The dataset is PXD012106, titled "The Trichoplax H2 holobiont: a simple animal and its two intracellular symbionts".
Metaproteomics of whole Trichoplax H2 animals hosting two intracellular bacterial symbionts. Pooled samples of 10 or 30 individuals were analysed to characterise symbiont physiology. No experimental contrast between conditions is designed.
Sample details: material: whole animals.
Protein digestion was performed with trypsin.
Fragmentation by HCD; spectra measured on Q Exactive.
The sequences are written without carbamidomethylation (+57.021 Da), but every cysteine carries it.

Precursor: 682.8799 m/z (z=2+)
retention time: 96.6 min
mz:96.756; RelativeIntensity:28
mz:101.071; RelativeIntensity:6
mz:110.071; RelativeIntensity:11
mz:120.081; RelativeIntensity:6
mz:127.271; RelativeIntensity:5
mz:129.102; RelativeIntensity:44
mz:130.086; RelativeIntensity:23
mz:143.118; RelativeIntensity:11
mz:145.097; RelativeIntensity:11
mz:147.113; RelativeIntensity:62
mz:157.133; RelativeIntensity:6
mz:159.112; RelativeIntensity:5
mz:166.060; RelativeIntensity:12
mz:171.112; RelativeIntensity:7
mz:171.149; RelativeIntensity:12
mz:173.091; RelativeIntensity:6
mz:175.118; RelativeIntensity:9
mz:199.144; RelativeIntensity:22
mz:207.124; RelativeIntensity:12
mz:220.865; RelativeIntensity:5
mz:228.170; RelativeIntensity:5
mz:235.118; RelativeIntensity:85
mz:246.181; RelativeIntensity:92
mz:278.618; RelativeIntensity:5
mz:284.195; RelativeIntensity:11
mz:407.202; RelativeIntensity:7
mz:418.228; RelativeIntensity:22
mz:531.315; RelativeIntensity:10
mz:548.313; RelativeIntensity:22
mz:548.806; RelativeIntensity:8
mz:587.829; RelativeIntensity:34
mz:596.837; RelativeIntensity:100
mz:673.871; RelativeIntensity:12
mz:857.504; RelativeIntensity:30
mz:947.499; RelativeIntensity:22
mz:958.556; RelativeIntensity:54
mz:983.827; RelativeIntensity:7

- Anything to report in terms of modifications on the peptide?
  Modifications to report: none.

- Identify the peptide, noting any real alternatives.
  ATPHTVQVIGDVK
Reliability: 99%

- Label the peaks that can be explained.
  imm. Q 101.071; imm. H 110.071; y1-18 129.102; y1-17 130.086; internal IG-28 143.118; a2 145.097; y1 147.113; internal IG 171.112; b2 173.091; internal PH-28 207.124; y2-18 228.170; internal PH 235.118; y2 246.181; b4 407.202; y4 418.228; y5 531.315; y10^2+ 548.313; y11-18^2+ 587.829; y11^2+ 596.837; precursor-18^2+ 673.871; y8 857.504; y9 958.556

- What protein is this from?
  Catalase (TRIADDRAFT_63434, B3SC13, Trichoplax adhaerens), residues 417 to 429.